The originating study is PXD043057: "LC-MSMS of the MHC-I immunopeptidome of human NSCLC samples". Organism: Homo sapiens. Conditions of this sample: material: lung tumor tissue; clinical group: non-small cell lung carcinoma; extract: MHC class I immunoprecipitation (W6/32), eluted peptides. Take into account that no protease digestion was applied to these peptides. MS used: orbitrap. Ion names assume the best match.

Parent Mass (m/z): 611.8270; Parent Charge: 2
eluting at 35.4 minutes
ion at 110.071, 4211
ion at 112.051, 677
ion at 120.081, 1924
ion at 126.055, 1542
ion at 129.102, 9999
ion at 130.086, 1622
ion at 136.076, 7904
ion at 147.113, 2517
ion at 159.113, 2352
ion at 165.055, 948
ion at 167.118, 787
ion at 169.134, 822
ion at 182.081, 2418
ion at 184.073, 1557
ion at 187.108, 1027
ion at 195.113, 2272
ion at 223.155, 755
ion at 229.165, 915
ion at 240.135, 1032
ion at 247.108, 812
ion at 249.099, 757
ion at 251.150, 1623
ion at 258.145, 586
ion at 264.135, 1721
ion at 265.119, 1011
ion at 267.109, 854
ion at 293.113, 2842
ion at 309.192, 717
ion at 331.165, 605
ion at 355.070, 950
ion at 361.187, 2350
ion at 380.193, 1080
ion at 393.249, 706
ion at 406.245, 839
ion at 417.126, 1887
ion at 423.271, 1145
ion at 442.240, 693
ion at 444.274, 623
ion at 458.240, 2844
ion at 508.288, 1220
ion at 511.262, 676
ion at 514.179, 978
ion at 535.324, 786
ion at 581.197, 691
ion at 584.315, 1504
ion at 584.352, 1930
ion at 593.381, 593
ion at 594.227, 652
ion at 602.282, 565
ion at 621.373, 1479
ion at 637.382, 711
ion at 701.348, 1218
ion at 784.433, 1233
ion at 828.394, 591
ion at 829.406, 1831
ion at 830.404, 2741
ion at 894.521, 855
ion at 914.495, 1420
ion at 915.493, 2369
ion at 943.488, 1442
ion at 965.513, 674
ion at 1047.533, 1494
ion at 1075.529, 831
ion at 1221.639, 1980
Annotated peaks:
m/z 110.071: imm. H
m/z 136.076: imm. Y
m/z 182.081: y1
m/z 240.135: b2-H2O
m/z 258.145: b2
m/z 293.113: y2-H2O
m/z 380.193: EHL internal
m/z 508.288: b4
m/z 593.381: a5
m/z 602.282: y4
m/z 621.373: b5
m/z 894.521: b7-H2O
m/z 965.513: y7
Proposed peptide: KEHLLKYEY, probability 99%
Molecular formula: C58H87N13O16
Theoretical neutral mass: 1221.6394 Da
Explained intensity: 25%
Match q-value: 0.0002
Protein: WD repeat-containing protein 1 (WDR1, O75083)
Precursor neutral mass: 1221.639 Da
Order taken from the database: K1-E2, H3-L4, K6-E8